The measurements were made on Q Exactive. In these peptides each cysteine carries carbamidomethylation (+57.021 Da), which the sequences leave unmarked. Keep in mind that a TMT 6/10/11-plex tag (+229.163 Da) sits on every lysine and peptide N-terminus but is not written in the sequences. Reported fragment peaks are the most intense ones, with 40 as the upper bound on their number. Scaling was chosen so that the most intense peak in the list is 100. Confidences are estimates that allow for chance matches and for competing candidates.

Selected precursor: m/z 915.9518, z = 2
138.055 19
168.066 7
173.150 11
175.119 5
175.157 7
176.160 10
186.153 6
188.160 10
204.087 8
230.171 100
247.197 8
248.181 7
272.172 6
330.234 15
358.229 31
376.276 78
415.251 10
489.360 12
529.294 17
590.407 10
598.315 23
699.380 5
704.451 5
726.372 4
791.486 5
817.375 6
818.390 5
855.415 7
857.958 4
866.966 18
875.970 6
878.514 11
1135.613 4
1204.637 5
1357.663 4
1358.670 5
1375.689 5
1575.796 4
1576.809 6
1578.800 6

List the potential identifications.
1. QGNS[Phospho]QESSNTIK (0.99)

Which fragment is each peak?
intact tag 230.171 | y1 376.276 | b1 358.229 | b4-H3PO4 598.315 | p-H3PO4^2 866.966 | b3 529.294 | a1 330.234 | y2 489.360 | y6 878.514 | b2 415.251 | y3 590.407 | b6-H3PO4 855.415 | y5 791.486 | b11-H3PO4 M+1 1358.670 | y9-H3PO4 1204.637 | y4 704.451 | y8 1135.613 | b11-H3PO4 1357.663 | b5-H3PO4 726.372